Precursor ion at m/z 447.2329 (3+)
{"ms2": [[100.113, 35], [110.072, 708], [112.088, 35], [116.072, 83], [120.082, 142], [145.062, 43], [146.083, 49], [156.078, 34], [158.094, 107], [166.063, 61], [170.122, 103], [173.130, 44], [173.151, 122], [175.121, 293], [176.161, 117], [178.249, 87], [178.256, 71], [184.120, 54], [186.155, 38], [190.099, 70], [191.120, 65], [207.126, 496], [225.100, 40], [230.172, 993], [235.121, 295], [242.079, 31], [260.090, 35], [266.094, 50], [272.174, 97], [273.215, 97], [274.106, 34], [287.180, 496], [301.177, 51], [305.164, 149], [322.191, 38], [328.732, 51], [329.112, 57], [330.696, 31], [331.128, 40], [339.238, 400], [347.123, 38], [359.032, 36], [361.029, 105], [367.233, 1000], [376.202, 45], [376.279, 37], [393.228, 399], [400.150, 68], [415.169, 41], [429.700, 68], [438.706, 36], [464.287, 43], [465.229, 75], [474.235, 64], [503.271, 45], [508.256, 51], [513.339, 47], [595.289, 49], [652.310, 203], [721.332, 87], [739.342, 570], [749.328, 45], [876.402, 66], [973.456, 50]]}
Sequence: (tmt)-HPHSGSN(deam)AFR
Probability: 99%
PTMs: a TMT 6/10/11-plex tag on the N-terminus and deamidation on N7
Formula: C55[13C]4H87N18[15N]O17
Theoretical neutral mass: 1338.6632 Da
Share of listed intensity explained: 75%
Bond coverage: 9 of 9
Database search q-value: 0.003
Precursor neutral mass: 1338.677 Da
Fragment annotation: 175.12: y1, 322.19: y2, 393.23: y3, 508.26: y4, 595.29: y5, 652.31: y6, 739.34: y7, 876.40: y8, 438.71: y8++, 973.46: y9, 367.23: b1, 184.12: b1++, 464.29: b2, 301.18: b3++, 474.24: b7++, 158.09: y1-NH3, 305.16: y2-NH3, 376.20: y3-NH3, 721.33: y7-H2O, 429.70: y8-H2O++, 465.23: b7-H2O++, 339.24: a1, 145.06: int. SG, 207.13: int. PH-CO, 225.10: int. HS, 235.12: int. PH, 242.08: int. GSN(deam)-H2O, 260.09: int. GSN(deam), 274.11: int. SN(deam)A, 331.13: int. GSN(deam)A, 347.12: int. SGSN(deam), 110.07: Imm-H, 112.09: Imm-R-NH3, 120.08: Imm-F, 230.17: whole tag

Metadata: Sample organism: Desulfitobacterium hafniense DCB-2. The digesting enzyme was trypsin. Data were collected with HCD fragmentation on Orbitrap Fusion Lumos.